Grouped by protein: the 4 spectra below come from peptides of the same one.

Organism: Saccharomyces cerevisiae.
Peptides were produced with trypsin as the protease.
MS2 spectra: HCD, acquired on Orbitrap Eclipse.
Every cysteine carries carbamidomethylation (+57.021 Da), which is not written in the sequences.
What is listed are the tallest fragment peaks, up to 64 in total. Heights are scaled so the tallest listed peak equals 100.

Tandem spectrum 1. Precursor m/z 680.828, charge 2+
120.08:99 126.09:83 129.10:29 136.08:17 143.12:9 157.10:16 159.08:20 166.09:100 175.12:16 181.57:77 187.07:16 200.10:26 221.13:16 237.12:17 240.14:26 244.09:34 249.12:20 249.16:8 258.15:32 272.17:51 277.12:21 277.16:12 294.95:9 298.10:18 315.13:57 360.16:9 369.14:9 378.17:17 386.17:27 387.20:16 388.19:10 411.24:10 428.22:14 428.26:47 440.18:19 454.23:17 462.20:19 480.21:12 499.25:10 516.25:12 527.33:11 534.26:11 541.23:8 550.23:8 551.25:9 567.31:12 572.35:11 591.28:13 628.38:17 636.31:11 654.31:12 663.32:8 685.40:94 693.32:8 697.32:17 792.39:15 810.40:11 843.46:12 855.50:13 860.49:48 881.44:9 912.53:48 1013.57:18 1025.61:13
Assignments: 166.09 y1; 237.12 y2; 480.21 y4; 551.25 y5; 157.10 b2; 258.15 b3; 534.26 b5; 697.32 b6; 810.40 b7; 881.44 b8; 462.20 y4-H2O; 240.14 b3-H2O; 387.20 b4-H2O; 516.25 b5-H2O; 792.39 b7-H2O; 129.10 a2; 315.13 int AQD; 360.16 int TFE-H2O; 378.17 int TFE; 386.17 int AQDA; 428.22 int LAQD; 440.18 int FEY; 541.23 int TFEY; 120.08 imm(F); 136.08 imm(Y)
Putative peptide: GVTFEYLAQDAF - 0.99

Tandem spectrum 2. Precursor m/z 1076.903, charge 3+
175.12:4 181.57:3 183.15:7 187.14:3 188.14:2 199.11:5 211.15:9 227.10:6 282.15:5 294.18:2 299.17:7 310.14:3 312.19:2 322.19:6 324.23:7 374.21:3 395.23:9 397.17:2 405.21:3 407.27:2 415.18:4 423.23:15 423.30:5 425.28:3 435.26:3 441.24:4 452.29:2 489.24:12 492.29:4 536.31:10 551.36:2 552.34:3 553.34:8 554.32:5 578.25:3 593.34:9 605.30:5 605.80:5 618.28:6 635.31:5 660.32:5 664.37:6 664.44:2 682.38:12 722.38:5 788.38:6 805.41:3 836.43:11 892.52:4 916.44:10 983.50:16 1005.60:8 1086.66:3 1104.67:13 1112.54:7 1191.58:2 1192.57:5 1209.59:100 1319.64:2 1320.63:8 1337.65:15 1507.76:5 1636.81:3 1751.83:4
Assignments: 175.12 y1; 322.19 y2; 492.29 y3; 593.34 y4; 722.38 y5; 836.43 y6; 983.50 y7; 1112.54 y8; 1209.59 y9; 605.30 y9^2; 1337.65 y10; 1507.76 y11; 1636.81 y12; 1751.83 y13; 227.10 b2; 441.24 b4; 554.32 b5; 682.38 b6; 892.52 b8; 1005.60 b9; 1104.67 b10; 1191.58 y9-H2O; 1192.57 y9-NH3; 1319.64 y10-H2O; 1320.63 y10-NH3; 660.32 y10-H2O^2; 310.14 b3-H2O; 423.23 b4-H2O; 536.31 b5-H2O; 664.37 b6-H2O; 1086.66 b10-H2O; 199.11 a2; 183.15 int PL-CO; 211.15 int PL; 294.18 int PTI-H2O; 299.17 int K[+42.0106]Q; 312.19 int PTI; 324.23 int PLL; 374.21 int PLY; 397.17 int DEK[+42.0106]-H2O; 415.18 int DEK[+42.0106]; 423.30 int PLLV; 425.28 int PTIL; 452.29 int ILQP; 489.24 int PLYD; 553.34 int PTILQ; 578.25 int YDEK[+42.0106]; 618.28 int PLYDE; 788.38 int PLYDEK[+42.0106]; 605.80 y9^2 M+1
Putative peptide: EPTILQPLLVPLYDEK[+42.0106]QPEFNETK[+42.0106]FR - 0.90

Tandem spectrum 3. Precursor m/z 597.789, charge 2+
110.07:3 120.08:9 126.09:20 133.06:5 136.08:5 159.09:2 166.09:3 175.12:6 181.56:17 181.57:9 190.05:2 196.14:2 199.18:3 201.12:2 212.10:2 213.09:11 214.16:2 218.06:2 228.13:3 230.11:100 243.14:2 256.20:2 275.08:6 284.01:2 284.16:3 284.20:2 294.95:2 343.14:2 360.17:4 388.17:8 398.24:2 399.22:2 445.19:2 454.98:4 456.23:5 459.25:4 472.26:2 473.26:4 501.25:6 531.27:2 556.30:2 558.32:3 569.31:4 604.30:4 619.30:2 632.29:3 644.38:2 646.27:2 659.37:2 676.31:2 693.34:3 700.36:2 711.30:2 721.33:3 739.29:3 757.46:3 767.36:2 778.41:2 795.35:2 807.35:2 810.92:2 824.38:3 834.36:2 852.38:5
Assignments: 133.06 y1; 230.11 y2; 218.06 b2; 275.08 b3; 388.17 b4; 501.25 b5; 632.29 b6; 795.35 b7; 852.38 b8; 212.10 y2-H2O; 213.09 y2-NH3; 834.36 b8-H2O; 360.17 a4; 473.26 a5; 604.30 a6; 767.36 a7; 824.38 a8; 228.13 int GGL; 284.20 int GLL; 136.08 imm(Y)
Putative peptide: CGGLLMYGIPN - 0.99

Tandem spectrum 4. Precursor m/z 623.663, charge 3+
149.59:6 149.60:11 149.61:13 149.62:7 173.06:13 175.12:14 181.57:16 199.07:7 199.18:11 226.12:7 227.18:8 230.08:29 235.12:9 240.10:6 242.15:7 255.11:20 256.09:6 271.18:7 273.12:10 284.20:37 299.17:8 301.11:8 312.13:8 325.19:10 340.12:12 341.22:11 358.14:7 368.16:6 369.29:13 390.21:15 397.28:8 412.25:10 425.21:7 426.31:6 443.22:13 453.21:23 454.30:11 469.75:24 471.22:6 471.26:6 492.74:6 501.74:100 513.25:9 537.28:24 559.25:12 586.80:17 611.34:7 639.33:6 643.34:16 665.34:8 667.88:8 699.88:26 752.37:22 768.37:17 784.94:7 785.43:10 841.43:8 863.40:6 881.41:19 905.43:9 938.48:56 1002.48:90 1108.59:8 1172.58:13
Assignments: 175.12 y1; 639.33 y4; 768.37 y5; 905.43 y6; 453.21 y6^2; 1002.48 y7; 501.74 y7^2; 1172.58 y9; 586.80 y9^2; 643.34 y10^2; 699.88 y11^2; 784.94 y13^2; 173.06 b2; 230.08 b3; 301.11 b4; 358.14 b5; 471.22 b6; 841.43 y6-CH4SO; 938.48 y7-CH4SO; 469.75 y7-CH4SO^2; 492.74 y7-H2O^2; 1108.59 y9-CH4SO; 611.34 y10-CH4SO^2; 667.88 y11-CH4SO^2; 340.12 b5-H2O; 273.12 a4; 443.22 a6; 199.18 int IL-CO; 227.18 int IL; 235.12 int PH; 242.15 int AGI; 284.20 int GIL; 299.17 int GAGI; 397.28 int GILL; 785.43 y13^2 M+1
Putative peptide: GDGAGILLGIPHEFM[+15.9949]K[+42.0106]R - 0.99

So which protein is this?
Glutamate synthase [NADH] (GLT1, Q12680).